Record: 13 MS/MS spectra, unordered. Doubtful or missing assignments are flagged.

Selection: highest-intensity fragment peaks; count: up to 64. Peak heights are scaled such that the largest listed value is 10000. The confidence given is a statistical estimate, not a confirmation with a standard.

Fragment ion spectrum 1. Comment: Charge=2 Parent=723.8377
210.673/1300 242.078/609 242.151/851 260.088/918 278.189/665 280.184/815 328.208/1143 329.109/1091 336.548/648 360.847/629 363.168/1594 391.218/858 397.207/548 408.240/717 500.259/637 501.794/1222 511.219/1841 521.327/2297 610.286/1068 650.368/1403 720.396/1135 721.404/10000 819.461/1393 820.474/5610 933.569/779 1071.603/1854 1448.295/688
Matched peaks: {"b3-H2O": 242.08, "int(LQ)": 242.15, "b3": 260.09, "y2": 280.18, "b4-H2O": 329.11, "y3-NH3": 391.22, "y3": 408.24, "y9-H3PO4(2+)": 501.79, "y4": 521.33, "y5": 650.37, "y6": 721.40, "y7": 820.47}
Plausible peptides: {"GDSSS[+79.9663]LVAELQEK[+4.0251]": "50%", "GDSS[+79.9663]SLVAELQEK[+4.0251]": "30%", "GDS[+79.9663]SSLVAELQEK[+4.0251]": "15%"}
These differ only in where the modification sits.

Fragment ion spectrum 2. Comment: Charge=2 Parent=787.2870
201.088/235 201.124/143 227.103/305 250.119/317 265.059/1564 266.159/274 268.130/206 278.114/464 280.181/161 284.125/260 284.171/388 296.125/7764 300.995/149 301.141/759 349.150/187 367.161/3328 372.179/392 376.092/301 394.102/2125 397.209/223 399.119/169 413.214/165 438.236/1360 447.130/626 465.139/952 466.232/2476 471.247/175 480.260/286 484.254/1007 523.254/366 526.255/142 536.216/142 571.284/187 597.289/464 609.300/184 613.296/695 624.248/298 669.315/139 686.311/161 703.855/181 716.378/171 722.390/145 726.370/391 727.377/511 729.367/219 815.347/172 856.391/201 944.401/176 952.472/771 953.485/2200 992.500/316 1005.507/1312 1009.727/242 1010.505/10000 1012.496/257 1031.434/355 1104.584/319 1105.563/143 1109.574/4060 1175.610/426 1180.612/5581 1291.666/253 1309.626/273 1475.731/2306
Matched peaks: {"a2": 201.12, "y4": 571.28, "y10-H3PO4(2+)": 624.25, "y5": 686.31, "y7": 944.40, "y8": 1031.43}
Plausible peptides: {"DLS[+79.9663]M[+15.9949]SEEDQMMR[+6.0201]": "70%", "DLSM[+15.9949]S[+79.9663]EEDQMMR[+6.0201]": "10%", "another sequence or form": "20%"}
These differ only in where the modification sits.

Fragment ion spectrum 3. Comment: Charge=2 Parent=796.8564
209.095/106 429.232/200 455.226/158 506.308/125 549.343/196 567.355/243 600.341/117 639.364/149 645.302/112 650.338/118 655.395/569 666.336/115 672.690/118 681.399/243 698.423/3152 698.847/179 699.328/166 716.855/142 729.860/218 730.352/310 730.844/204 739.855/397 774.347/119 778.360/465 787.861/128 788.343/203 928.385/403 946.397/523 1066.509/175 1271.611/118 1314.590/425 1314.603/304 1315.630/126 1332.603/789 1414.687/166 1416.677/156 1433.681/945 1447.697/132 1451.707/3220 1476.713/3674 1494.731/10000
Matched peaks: {"b3": 429.23, "y4-H3PO4": 549.34, "b5": 645.30, "b6": 774.35, "precursor-H2O(2+)": 787.86, "precursor-NH3(2+)": 788.34, "b8-H2O": 928.39, "b8": 946.40, "y9-H3PO4": 1066.51, "b11-H3PO4": 1314.60, "y11-H3PO4": 1332.60}
Plausible peptides: {"R[+6.0201]HESEEGDS[+79.9663]HR[+6.0201]R[+6.0201]": "90%"}

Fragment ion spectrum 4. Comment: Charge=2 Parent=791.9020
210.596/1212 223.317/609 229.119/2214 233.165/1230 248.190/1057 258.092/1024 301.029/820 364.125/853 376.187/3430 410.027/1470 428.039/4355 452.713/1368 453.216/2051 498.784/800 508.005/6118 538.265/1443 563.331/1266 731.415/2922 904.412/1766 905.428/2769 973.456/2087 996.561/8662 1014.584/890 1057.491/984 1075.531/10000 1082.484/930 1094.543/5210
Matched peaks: {"b2": 229.12, "b3": 376.19, "y10-H3PO4(2+)": 498.78, "y5": 563.33, "y7": 731.42, "y10-H3PO4": 996.56, "y10": 1094.54}
Plausible peptides: {"IDFIPVS[+79.9663]PAPSPTR[+6.0201]": "90%"}

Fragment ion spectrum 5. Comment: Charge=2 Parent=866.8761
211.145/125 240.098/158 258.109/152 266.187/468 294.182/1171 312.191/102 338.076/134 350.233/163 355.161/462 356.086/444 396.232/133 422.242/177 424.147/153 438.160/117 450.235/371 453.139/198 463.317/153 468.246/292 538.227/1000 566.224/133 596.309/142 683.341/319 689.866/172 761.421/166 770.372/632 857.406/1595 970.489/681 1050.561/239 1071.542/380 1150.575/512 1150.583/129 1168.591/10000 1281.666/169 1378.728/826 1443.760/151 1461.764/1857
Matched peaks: {"y3": 350.23, "y4": 463.32, "y9": 1050.56}
Plausible peptides: {"ES[+79.9663]EQESEEEILAQK[+4.0251]": "45%", "ESEQES[+79.9663]EEEILAQK[+4.0251]": "10%", "another sequence or form": "45%"}
These differ only in where the modification sits.

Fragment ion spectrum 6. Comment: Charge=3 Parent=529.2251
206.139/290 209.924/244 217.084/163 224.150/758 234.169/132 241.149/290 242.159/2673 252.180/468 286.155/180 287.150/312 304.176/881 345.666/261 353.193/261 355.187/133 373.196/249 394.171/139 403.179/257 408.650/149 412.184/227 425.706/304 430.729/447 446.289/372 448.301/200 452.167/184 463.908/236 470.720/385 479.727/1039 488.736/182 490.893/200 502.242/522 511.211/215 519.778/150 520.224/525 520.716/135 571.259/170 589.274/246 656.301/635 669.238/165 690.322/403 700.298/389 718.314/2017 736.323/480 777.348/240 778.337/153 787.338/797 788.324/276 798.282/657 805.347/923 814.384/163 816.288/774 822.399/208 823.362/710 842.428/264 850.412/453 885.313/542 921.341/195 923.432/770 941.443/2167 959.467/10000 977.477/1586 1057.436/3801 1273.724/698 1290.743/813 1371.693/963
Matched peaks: nothing assigned
Plausible peptides: no reliable match

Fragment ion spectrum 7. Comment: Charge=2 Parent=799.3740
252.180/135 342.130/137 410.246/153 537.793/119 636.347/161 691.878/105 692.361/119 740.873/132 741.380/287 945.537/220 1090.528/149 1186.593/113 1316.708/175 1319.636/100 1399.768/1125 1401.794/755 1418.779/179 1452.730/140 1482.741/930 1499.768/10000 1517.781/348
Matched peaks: {"y2": 252.18, "y4": 410.25, "y9(2+)": 537.79, "y6": 636.35, "y8": 945.54, "b9-H3PO4": 1090.53, "y10-NH3": 1186.59, "y11": 1316.71, "b12-H3PO4": 1319.64}
Plausible peptides: {"NS[+79.9663]LEEFR[+6.0201]PEASAR[+6.0201]": "90%"}

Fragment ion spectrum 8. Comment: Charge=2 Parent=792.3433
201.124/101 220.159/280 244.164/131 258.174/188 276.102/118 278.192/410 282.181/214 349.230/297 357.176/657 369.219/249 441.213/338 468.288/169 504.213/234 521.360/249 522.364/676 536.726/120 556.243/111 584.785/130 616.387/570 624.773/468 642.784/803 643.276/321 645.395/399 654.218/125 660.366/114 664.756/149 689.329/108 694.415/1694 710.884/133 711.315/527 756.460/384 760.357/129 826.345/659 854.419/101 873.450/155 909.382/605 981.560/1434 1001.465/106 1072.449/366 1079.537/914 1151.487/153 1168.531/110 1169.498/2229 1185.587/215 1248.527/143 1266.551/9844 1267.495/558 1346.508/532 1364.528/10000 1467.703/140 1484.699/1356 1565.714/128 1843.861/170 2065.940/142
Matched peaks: {"b2": 220.16, "y3": 369.22, "y4": 468.29, "y8-H3PO4(2+)": 536.73, "int(PPYT[+79.9663]D)": 654.22, "b6-H3PO4": 660.37, "y5": 711.32, "y6": 826.35, "y7-H3PO4": 909.38, "y8-H3PO4": 1072.45, "y9-H3PO4": 1169.50, "y10-H3PO4": 1266.55, "y10-H2O": 1346.51, "y10": 1364.53}
Plausible peptides: {"SK[+4.0251]PPYT[+79.9663]DY[+79.9663]VSTR[+6.0201]": "99%"}

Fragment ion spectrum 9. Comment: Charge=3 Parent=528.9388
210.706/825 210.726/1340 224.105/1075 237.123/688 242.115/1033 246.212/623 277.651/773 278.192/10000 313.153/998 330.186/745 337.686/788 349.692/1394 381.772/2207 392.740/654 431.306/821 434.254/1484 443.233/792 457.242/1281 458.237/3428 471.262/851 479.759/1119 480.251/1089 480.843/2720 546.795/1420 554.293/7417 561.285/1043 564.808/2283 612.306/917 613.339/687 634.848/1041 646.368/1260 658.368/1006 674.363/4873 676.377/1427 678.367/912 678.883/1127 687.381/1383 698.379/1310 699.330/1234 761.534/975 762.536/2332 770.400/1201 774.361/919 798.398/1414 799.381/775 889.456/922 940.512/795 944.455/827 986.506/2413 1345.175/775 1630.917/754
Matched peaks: {"b2": 246.21, "y2": 278.19, "b6(2+)": 349.69, "y6-H3PO4": 676.38, "y12-H3PO4(2+)": 687.38, "b6": 698.38, "b8": 940.51, "y8": 944.46}
Plausible peptides: {"LK[+4.0251]EEHGIELSS[+79.9663]PR[+6.0201]": "90%", "LK[+4.0251]EEHGIELS[+79.9663]SPR[+6.0201]": "10%"}
These differ only in where the modification sits.

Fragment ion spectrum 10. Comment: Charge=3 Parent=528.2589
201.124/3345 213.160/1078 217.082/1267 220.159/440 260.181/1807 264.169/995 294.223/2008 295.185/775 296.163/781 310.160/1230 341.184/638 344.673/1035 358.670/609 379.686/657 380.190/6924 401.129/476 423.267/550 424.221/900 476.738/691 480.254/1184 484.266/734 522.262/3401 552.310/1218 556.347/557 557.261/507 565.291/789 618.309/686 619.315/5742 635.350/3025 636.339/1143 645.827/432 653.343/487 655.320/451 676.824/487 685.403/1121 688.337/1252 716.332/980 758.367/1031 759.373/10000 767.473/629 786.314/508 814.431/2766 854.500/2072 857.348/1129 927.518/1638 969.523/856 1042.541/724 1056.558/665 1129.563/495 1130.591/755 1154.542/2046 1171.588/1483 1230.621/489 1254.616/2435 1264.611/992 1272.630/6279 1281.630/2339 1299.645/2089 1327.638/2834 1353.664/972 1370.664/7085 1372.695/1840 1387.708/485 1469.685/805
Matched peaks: {"b2": 213.16, "y2": 294.22, "y3": 423.27, "y6-H2O(2+)": 424.22, "y7(2+)": 476.74, "precursor-H2O(3+)": 522.26, "y4": 552.31, "y5-H3PO4": 635.35, "y6-H3PO4": 767.47, "y7-H3PO4": 854.50, "y8-H3PO4": 969.52, "y9-H3PO4": 1056.56, "y9": 1154.54, "y10-H3PO4": 1171.59, "y11-H3PO4": 1272.63, "y12": 1469.69}
Plausible peptides: {"IVTDSDSK[+4.0251]T[+79.9663]EELR[+6.0201]": "95%", "IVTDSDS[+79.9663]K[+4.0251]TEELR[+6.0201]": "5%"}
These differ only in where the modification sits.

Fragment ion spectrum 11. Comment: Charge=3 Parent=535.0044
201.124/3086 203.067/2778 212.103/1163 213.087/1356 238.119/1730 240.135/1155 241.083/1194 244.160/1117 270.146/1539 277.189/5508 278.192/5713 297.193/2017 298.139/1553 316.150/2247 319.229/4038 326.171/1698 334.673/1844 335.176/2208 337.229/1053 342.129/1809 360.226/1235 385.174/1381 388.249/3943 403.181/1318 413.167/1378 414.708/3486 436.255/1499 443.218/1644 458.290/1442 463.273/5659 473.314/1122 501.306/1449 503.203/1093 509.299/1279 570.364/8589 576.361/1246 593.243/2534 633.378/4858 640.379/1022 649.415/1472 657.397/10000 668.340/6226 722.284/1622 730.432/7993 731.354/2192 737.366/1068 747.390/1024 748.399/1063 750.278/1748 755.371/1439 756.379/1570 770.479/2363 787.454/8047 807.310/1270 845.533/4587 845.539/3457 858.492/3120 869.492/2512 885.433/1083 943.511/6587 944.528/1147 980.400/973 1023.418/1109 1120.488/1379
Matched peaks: nothing assigned
Plausible peptides: unassigned

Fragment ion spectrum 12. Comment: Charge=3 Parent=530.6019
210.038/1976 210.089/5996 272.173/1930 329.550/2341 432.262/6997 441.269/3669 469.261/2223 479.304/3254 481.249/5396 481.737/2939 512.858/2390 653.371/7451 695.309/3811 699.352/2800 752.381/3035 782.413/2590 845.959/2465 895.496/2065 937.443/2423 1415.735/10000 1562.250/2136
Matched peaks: {"y4": 479.30, "y6": 653.37, "b7": 695.31, "y7": 782.41, "y8": 895.50, "b9": 937.44, "y13": 1415.74}
Plausible peptides: {"SSGGR[+6.0201]EDLESSGLQR[+6.0201]": "90%"}

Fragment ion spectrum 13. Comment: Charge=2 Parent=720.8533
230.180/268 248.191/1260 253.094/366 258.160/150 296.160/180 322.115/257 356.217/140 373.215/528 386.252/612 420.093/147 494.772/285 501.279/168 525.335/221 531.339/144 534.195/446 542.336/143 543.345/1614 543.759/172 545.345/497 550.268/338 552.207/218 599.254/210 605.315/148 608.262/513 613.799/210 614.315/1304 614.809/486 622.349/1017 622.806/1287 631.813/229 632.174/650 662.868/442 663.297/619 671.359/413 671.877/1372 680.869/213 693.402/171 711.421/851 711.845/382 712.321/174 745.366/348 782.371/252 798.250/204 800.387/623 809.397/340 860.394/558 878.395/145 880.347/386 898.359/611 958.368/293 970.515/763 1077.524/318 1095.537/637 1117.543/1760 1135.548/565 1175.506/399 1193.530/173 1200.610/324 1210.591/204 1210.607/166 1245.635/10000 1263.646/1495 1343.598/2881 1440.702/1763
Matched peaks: {"y2-H2O": 230.18, "y2": 248.19, "b4-H3PO4": 373.22, "y5-H2O": 525.34, "y5": 543.35, "precursor-H2O(2+)": 711.85, "b8-H3PO4": 800.39, "b8-H2O": 880.35, "b8": 898.36, "y9": 970.52, "b11-H3PO4": 1095.54, "b11-H2O": 1175.51, "y12-H3PO4": 1210.61, "precursor": 1440.70}
Plausible peptides: {"K[+4.0251]GNS[+79.9663]PNSEPPTPK[+4.0251]": "90%"}

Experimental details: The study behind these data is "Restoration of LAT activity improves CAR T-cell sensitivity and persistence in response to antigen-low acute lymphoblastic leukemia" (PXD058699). The analysed material came from Homo sapiens. The digest was prepared with trypsin. Mass spectrometer used: Q Exactive HF-X. Multiply charged fragments may be listed at their singly charged m/z, since the data were charge-deconvoluted.